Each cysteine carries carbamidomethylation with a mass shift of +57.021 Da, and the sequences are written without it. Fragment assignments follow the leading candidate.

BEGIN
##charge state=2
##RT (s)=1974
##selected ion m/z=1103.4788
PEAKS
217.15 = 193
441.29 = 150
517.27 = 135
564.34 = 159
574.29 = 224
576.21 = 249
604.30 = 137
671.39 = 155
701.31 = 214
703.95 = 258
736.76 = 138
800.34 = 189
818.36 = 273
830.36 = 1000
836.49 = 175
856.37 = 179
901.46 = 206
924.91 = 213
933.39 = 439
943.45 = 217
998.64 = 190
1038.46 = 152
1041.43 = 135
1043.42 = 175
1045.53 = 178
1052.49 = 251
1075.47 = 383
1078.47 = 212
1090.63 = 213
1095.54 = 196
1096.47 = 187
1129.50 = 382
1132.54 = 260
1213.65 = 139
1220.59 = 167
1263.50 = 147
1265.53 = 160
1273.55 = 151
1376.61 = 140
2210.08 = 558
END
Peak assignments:
701.31 y(5)
830.36 y(6)
943.45 y(7)
1129.50 y(9)
1273.55 y(11)
818.36 b(7)
933.39 b(8)
1263.50 b(12)
1376.61 b(13)
800.34 b(7)-H2O
Interpretation: MLDELDTDGSGEIEYDEFK
Probability: 90%
Mods: none
Calculated mass: 2204.9307 Da
Mass error: +5.6 ppm
Bond coverage: 6 of 18
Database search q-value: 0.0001
Neutral mass: 2204.943 Da
Order not fixed by the main ion series: M1-T7, G9-S10, G11-E12, Y15-K19

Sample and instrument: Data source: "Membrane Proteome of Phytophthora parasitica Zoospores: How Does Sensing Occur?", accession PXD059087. Biological source: Phytophthora nicotianae. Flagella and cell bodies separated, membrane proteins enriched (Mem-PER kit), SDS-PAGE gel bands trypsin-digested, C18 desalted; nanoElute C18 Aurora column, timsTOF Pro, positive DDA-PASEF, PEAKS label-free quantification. Conditions of this sample: material: zoospore flagella membrane fraction; time: zoospore stage; medium: V8 liquid medium, then 2% water agar for 7 days, zoospores released in water; extract: membrane-enriched (Mem-PER), SDS-PAGE gel band in-gel tryptic digest. Proteins were proteolysed with trypsin. The peptides were measured on timsTOF Pro.